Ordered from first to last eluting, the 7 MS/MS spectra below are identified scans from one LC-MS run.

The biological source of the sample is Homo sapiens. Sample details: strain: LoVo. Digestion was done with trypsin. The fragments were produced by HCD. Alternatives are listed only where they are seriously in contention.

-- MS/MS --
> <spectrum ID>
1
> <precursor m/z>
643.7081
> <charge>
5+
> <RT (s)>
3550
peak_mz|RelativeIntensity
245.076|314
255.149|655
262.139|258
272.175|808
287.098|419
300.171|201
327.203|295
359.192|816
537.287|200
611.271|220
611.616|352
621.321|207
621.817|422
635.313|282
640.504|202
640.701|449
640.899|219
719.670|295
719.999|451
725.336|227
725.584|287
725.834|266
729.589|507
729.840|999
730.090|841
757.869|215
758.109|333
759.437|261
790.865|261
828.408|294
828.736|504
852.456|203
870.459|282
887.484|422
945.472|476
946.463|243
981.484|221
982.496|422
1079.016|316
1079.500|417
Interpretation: WLDESTPTKPIDNHAC(cam)LC(cam)SHDKLHPDK
Estimated probability: 0.90
Lower-ranked matches: n/a
Molecular formula: C138H212N40O45S2
Source protein: Ubiquitin carboxyl-terminal hydrolase 48 (USP48, Q86UV5)
Residues: 497-523
Observed mass: 3213.504 Da
Fragment annotation:
* 262.139 = y2
* 272.175 = a2
* 300.171 = b2
* 327.203 = internal PTK
* 359.192 = y3
* 719.670 = y18+++
* 719.999 = y18+++ isotope
* 790.865 = y13++
* 828.408 = y21+++
* 828.736 = y21+++ isotope
* 852.456 = y7

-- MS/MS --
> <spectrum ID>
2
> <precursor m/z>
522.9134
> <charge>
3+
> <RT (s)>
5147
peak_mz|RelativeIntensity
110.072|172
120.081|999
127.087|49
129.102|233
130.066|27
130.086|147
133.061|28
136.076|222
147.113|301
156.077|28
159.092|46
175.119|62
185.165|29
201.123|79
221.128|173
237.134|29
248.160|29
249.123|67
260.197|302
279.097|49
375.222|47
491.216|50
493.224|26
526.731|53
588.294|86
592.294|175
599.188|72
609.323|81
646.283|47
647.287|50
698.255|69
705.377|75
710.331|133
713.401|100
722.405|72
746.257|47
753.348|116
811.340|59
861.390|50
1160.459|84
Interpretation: FN(deam)EC(cam)GHVLYADIK
Estimated probability: 0.99
Lower-ranked matches: n/a
Molecular formula: C70H103N17O22S
Source protein: Heterogeneous nuclear ribonucleoprotein M (HNRNPM, P52272)
Residues: 673-685
Observed mass: 1565.718 Da
Fragment annotation:
* 110.072 = H immonium
* 120.081 = F immonium
* 129.102 = y1-H2O
* 130.086 = y1-NH3
* 136.076 = Y immonium
* 147.113 = y1
* 237.134 = internal HV
* 260.197 = y2
* 375.222 = y3
* 588.294 = y10++
* 592.294 = y5-NH3
* 609.323 = y5
* 705.377 = y6-NH3
* 710.331 = y12++
* 722.405 = y6
* 746.257 = b6

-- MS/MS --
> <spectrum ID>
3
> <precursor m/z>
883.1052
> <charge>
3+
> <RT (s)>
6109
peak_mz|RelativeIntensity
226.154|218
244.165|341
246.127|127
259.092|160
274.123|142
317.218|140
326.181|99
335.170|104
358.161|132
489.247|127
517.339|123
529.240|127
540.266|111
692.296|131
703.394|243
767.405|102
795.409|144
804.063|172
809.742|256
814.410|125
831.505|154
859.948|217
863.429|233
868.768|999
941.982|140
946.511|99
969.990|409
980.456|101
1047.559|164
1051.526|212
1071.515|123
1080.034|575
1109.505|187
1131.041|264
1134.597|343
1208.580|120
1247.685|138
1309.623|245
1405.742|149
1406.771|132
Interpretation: (carb)-YGPKGYGYGQGAGTLSTDKGESLGIK
Estimated probability: 0.99
Lower-ranked matches: n/a
Molecular formula: C116H179N31O40
Source protein: Cysteine and glycine-rich protein 1 (CSRP1, P21291)
Residues: 66-91
Observed mass: 2646.294 Da
Fragment annotation:
* 226.154 = internal PK
* 317.218 = y3
* 489.247 = b4
* 517.339 = y5
* 529.240 = b5-NH3
* 692.296 = b6-NH3
* 703.394 = y7
* 767.405 = y16++
* 795.409 = y24+++
* 814.410 = y25+++
* 831.505 = y8
* 859.948 = y18++
* 946.511 = y9
* 969.990 = y20++
* 1047.559 = y10
* 1051.526 = y21++
* 1071.515 = y22-NH3++
* 1080.034 = y22++
* 1109.505 = b22++
* 1134.597 = y11
* 1247.685 = y12
* 1405.742 = y14

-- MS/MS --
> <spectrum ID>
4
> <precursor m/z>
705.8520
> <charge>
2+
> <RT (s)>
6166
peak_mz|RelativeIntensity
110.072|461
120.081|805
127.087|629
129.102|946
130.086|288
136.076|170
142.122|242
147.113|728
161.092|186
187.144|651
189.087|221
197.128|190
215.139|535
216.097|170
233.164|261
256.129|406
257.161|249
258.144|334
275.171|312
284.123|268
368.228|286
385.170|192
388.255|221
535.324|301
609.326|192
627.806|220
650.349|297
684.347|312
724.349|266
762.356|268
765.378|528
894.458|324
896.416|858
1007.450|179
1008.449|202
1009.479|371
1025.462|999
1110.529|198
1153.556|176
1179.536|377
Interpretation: (carb)-ITKEMDDFLQK
Estimated probability: 0.99
Lower-ranked matches: n/a
Molecular formula: C61H99N15O21S
Source protein: Phosphomannomutase 2 (PMM2, O15305)
Residues: 24-34
Observed mass: 1409.689 Da
Fragment annotation:
* 120.081 = F immonium
* 129.102 = a1
* 130.086 = y1-NH3
* 147.113 = y1
* 257.161 = y2-H2O
* 258.144 = b2
* 275.171 = y2
* 368.228 = b3-H2O
* 388.255 = y3
* 535.324 = y4
* 627.806 = y10++
* 650.349 = y5
* 765.378 = y6
* 896.416 = y7
* 1007.450 = y8-H2O
* 1008.449 = y8-H2O isotope
* 1025.462 = y8
* 1153.556 = y9
Likely interfering peptide: TSNTDGIDSFLDK (2+, m/z 706.83): b2 189.087, y5 609.326, y6 724.349, y8 894.458, y9 1009.479, y10 1110.529

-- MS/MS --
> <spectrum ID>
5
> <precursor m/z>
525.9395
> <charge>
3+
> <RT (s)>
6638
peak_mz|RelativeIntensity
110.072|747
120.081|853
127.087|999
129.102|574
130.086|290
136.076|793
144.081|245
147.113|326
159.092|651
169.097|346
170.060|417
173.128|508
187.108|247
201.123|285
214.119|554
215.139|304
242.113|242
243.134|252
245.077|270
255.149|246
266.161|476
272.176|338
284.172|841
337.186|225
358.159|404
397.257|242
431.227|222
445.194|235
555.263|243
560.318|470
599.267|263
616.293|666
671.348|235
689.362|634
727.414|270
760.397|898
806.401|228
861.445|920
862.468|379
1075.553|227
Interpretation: (carb)-KSLEDVTAEYIHK
Estimated probability: 0.99
Lower-ranked matches: n/a
Molecular formula: C69H110N18O24
Source protein: Ankycorbin (RAI14, Q9P0K7)
Residues: 666-678
Observed mass: 1574.797 Da
Fragment annotation:
* 110.072 = H immonium
* 129.102 = y1-H2O
* 130.086 = y1-NH3
* 136.076 = Y immonium
* 147.113 = y1
* 173.128 = internal SL-CO
* 201.123 = internal SL
* 215.139 = internal LE-CO
* 242.113 = b2-NH3
* 243.134 = internal LE
* 245.077 = internal ED
* 266.161 = y2-H2O
* 284.172 = y2
* 358.159 = internal LED
* 397.257 = y3
* 431.227 = y7++
* 445.194 = internal SLED
* 560.318 = y4
* 599.267 = b5-NH3
* 616.293 = b5
* 671.348 = y5-H2O
* 689.362 = y5
* 760.397 = y6
* 861.445 = y7

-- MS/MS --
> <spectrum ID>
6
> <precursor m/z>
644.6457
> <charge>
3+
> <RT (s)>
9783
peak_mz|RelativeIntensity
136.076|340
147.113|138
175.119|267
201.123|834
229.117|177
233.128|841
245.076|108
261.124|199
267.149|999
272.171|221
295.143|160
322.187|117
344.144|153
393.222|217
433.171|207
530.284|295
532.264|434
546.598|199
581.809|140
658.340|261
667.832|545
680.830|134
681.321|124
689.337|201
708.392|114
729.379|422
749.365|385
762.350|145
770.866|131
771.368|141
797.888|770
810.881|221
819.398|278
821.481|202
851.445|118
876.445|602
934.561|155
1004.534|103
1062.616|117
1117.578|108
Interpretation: (carb)-FFPYGDASKFAQHAFR
Estimated probability: 0.99
Lower-ranked matches: n/a
Molecular formula: C92H122N24O23
Observed mass: 1930.915 Da
Fragment annotation:
* 136.076 = Y immonium
* 175.119 = y1
* 322.187 = y2
* 393.222 = y3
* 433.171 = internal PYGD
* 530.284 = y4
* 532.264 = y14+++
* 581.809 = y10++
* 658.340 = y5
* 667.832 = y12++
* 729.379 = y6
* 749.365 = y13++
* 797.888 = y14++
* 876.445 = y7
* 1004.534 = y8

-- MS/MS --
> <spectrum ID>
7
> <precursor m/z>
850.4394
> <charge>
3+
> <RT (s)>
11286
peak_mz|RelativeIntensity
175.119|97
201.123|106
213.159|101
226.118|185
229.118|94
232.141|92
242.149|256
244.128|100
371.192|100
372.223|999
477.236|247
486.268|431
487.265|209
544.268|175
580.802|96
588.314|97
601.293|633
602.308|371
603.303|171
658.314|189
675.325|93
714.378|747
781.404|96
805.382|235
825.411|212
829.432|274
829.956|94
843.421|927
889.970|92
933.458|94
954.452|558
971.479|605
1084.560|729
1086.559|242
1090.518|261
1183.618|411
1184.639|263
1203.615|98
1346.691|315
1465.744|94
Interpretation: DKNSVNFK(carb)NIYVLQELDNPGAK
Estimated probability: 0.99
Lower-ranked matches: n/a
Molecular formula: C112H177N31O37
Source protein: X-ray repair cross-complementing protein 6 (XRCC6, P12956)
Residues: 93-114
Observed mass: 2548.296 Da
Fragment annotation:
* 201.123 = y2-NH3
* 213.159 = internal VL
* 226.118 = b2-H2O
* 229.118 = internal LD
* 242.149 = internal LQ
* 244.128 = b2
* 371.192 = internal LQE
* 372.223 = y4
* 477.236 = y9-H2O++
* 486.268 = y5
* 544.268 = b5
* 601.293 = y6
* 602.308 = b10++
* 658.314 = b6
* 675.325 = b11-NH3++
* 714.378 = y7
* 781.404 = b13-NH3++
* 805.382 = b7
* 825.411 = y8-H2O
* 843.421 = y8
* 954.452 = y9-NH3
* 971.479 = y9
* 1084.560 = y10
* 1090.518 = b9
* 1183.618 = y11
* 1203.615 = b10
* 1346.691 = y12
* 1465.744 = b12